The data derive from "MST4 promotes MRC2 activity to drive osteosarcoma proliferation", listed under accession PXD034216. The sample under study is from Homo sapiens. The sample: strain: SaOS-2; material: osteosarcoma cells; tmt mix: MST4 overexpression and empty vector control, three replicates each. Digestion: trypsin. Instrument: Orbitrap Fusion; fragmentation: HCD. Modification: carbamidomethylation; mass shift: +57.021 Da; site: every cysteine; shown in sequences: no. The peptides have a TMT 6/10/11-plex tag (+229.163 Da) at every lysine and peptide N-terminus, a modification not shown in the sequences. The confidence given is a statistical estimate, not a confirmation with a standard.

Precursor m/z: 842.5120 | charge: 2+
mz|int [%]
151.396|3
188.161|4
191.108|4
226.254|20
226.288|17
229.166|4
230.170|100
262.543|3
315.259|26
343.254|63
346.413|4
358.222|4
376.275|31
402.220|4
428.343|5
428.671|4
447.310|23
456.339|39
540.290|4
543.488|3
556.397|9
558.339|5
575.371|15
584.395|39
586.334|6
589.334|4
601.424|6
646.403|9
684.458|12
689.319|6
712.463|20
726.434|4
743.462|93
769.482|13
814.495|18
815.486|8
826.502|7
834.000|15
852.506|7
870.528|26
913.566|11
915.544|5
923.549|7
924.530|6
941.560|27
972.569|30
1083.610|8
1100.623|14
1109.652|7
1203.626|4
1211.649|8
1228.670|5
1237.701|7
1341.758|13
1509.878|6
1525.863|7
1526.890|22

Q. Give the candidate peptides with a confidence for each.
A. LLQQGTAPAQAK (confidence 0.99)

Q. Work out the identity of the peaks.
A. 230.17 is cleaved tag, 743.46 is y5, 343.25 is b1, 584.40 is b3, 456.34 is b2, 376.28 is y1, 972.57 is y8, 941.56 is b7, 870.53 is b6, 315.26 is a1, 447.31 is y2, 712.46 is b4, 814.50 is y6, 575.37 is y3, 834.00 is precursor-NH3^2, 1100.62 is y9, 769.48 is b5, 1341.76 is y11, 684.46 is a4, 913.57 is a7, 556.40 is a3, 646.40 is y4, 1083.61 is y9-NH3, 1211.65 is y10-NH3, 1109.65 is b9, 1237.70 is b10, 852.51 is b6-H2O, 923.55 is b7-H2O, 924.53 is b7-NH3, 1228.67 is y10, 915.54 is y7, 428.34 is a2, 558.34 is y3-NH3, 726.43 is y5-NH3

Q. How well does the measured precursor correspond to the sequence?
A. The error is +0.6 ppm relative to the theoretical m/z of 842.5115.

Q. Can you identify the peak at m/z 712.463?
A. m/z 712.463 corresponds to b4, i.e. the first 4 residues (LLQQ), charge 1+.

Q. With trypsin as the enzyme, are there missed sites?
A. No, none.